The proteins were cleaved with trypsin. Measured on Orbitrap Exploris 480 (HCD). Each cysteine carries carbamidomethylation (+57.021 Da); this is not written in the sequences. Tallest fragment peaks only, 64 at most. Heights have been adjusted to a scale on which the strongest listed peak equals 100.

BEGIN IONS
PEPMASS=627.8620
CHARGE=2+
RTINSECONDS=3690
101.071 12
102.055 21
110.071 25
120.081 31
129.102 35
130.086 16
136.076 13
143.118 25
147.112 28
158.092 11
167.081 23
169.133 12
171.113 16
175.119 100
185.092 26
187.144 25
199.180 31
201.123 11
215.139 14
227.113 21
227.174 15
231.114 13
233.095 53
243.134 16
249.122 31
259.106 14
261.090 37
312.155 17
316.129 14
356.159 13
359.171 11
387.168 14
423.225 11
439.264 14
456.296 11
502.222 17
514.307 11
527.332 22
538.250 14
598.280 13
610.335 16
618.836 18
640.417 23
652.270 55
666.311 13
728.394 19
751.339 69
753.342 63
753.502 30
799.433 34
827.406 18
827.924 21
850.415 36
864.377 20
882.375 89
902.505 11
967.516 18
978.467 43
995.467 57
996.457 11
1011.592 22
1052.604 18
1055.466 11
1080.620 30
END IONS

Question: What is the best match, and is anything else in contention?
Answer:
1) SREELIAPALR (prob. 0.99)

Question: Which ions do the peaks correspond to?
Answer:
- imm(E), 102.055
- y(1)-NH3, 158.092
- y(1), 175.119
- b(2)-NH3, 227.113
- b(3)-NH3, 356.159
- y(4)-NH3, 439.264
- y(4), 456.296
- b(4), 502.222
- y(5), 527.332
- b(5)-NH3, 598.280
- y(6), 640.417
- b(6), 728.394
- y(7), 753.502
- b(7), 799.433
- b(9), 967.516
- y(9), 1011.592
- b(10), 1080.620
Further peaks fit a co-eluting peptide: EMIESQDFEK, charge 2, m/z 628.28; its peaks: y(1) 147.112, b(2) 261.090, y(3) 423.225, y(4) 538.250, y(5) 666.311, y(6) 753.342, y(8) 995.467